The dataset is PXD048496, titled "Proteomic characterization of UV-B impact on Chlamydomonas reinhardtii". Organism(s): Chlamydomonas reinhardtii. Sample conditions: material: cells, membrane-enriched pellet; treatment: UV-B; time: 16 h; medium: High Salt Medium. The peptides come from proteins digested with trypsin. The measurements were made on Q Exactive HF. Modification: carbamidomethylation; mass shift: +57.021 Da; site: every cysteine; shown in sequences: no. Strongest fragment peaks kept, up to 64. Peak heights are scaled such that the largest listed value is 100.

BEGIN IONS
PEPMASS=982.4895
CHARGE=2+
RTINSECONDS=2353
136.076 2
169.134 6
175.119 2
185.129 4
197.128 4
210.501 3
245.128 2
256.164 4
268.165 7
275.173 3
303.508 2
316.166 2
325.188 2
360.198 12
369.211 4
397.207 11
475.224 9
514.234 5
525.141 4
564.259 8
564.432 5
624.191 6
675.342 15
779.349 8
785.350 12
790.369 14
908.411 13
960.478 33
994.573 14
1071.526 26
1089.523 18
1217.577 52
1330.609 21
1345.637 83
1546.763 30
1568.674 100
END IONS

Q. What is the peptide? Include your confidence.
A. IAAYSLQEQGLDTVDANR [98%]

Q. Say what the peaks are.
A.
1345.637 y12
1217.577 y11
960.478 y9
675.342 y6
790.369 y7
360.198 y3
475.224 y4
256.164 b3
185.129 b2
136.076 Y immonium
175.119 y1

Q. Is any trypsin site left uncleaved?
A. It has none.